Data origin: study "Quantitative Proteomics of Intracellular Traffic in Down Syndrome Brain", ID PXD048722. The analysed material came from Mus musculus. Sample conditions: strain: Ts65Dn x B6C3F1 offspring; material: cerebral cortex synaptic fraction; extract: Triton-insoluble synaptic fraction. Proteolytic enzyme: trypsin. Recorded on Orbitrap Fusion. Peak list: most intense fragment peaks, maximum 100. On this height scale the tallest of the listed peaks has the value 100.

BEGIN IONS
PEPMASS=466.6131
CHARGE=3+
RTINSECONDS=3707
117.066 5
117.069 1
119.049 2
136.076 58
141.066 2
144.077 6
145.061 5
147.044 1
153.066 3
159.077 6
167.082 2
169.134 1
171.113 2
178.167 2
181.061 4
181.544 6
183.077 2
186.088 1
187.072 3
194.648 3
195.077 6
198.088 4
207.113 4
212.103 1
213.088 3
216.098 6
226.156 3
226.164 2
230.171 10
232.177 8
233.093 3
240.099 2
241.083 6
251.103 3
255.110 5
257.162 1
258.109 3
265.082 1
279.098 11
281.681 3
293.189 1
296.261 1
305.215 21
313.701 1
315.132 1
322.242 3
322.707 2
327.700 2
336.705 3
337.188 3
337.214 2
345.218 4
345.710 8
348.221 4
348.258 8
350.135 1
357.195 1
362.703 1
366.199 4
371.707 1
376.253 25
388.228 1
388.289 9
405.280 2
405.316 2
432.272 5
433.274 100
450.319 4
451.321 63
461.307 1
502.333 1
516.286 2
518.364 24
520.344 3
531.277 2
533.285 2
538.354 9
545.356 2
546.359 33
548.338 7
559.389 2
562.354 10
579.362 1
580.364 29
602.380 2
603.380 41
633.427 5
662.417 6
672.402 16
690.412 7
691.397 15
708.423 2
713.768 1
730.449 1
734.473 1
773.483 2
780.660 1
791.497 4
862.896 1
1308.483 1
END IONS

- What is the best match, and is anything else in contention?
  (+304.21)-AGLGSQEK(+304.21)
Assignment confidence: high, 99%

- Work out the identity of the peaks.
  451.32	y1+
226.16	y1++
580.36	y2+
708.42	y3+
376.25	b1+
433.27	b2+
546.36	b3+
603.38	b4+
690.41	b5+
562.35	y2-H2O+
281.68	y2-H2O++
691.40	y3-NH3+
345.71	y3-H2O++
672.40	b5-H2O+
348.26	a1+
405.28	a2+
518.36	a3+
662.42	a5+
117.07	int. GS-CO
145.06	int. GS
171.11	int. GL
198.09	int. SQ-H2O
216.10	int. SQ
240.10	int. QE-H2O
258.11	int. QE
305.22	intact tag